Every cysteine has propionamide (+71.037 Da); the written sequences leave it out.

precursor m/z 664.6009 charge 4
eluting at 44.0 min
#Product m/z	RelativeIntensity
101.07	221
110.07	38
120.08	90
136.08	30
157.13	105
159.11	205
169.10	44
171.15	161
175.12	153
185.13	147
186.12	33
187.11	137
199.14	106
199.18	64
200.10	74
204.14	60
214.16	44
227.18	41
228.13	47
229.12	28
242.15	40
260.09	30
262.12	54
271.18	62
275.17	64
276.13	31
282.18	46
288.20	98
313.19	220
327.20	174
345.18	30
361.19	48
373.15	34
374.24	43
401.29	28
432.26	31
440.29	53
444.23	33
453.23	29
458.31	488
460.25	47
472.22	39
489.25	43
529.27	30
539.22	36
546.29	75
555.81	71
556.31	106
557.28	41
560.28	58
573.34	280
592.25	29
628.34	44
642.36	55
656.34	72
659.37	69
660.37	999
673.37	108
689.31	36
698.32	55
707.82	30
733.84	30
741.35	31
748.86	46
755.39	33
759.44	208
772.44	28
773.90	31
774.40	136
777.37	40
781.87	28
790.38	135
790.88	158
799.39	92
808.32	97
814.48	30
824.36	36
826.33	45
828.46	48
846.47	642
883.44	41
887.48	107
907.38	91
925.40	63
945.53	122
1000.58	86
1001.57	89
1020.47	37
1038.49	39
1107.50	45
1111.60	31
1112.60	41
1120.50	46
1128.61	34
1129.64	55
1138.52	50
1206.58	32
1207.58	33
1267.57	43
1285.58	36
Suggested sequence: IAQFNVVSEAHNEGTIVSVSDGIIR [secure]
Formula: C115H187N33O39
Theoretical neutral mass: 2654.3664 Da
Error: +3.0 ppm
Matched intensity: 67%
Bonds covered: 16 of 24
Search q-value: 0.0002
Neutral mass: 2654.374 Da
Residues the ladder does not order: I1-A2, N5-V6, S8-G14
Peak assignments: y6 at 660.37 | y8 at 846.47 | y4 at 458.31 | y5 at 573.34 | immonium Q at 101.07 | b3 at 313.19 | y7 at 759.44 | internal-VS-CO at 159.11 | internal-VV-CO at 171.15 | b15-H2O^2 13C at 790.88 | y1 at 175.12 | b2 at 185.13 | internal-VS at 187.11 | b15-H2O^2 at 790.38 | y9 at 945.53 | b6 at 673.37 | internal-VV at 199.14 | y5-NH3 at 556.31 | a2 at 157.13 | y2 at 288.20 | b15^2 at 799.39 | immonium F at 120.08 | internal-AQ at 200.10 | b6-NH3 at 656.34 | internal-II-CO at 199.18 | y2-NH3 at 271.18 | y6-H2O at 642.36 | internal-FN at 262.12 | y8-H2O at 828.46 | internal-FNV at 361.19 | b4 at 460.25 | b14^2 at 748.86 | internal-VS-H2O at 169.10 | internal-QFNV at 489.25 | internal-II at 227.18 | b5-NH3 at 557.28 | immonium H at 110.07 | a4 at 432.26 | internal-QF at 276.13 | internal-SDG at 260.09 | y3 at 401.29 | b7 at 772.44

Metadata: For digestion, trypsin was used. What were the spectra measured on? Q Exactive.